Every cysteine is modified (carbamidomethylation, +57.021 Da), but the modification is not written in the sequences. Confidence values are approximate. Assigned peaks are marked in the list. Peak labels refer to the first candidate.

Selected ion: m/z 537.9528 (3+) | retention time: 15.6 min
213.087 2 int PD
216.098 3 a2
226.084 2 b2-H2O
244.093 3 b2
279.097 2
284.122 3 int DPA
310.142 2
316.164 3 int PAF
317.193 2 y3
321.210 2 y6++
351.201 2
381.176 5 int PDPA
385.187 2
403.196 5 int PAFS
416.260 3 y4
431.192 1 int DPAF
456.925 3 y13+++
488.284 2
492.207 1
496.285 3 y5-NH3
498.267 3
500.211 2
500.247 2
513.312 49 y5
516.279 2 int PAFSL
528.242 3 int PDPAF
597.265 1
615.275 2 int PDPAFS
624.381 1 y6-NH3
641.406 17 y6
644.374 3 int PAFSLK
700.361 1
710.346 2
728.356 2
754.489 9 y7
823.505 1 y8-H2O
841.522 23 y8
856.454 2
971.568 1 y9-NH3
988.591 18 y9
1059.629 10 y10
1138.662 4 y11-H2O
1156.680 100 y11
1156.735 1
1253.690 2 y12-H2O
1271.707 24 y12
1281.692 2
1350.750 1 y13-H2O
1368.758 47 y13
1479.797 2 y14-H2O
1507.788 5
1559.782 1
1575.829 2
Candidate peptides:
#1 NEPDPAFSLKPVAAR (near certain, 99%)
Modified residues: none
Chemical formula: C72H114N20O22
Calculated monoisotopic mass: 1610.8417 Da
Precursor mass error: -3.2 ppm
Bonds covered: 11 of 14
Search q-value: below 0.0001
Source protein: Phosphoglycerate kinase (pgk, B2UKW8)
Taxon: Akkermansia muciniphila
Neutral mass: 1610.837 Da
Residues whose order the peaks leave open: N1-E2, A13-R15

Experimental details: Species: Akkermansia muciniphila ATCC BAA-835. Conditions of this sample: strain: ATCC BAA-835; treatment: monoculture; medium: BHI base medium; material: cell pellet; time: 24 h. The digest was prepared with trypsin. Instrument of acquisition: timsTOF Pro.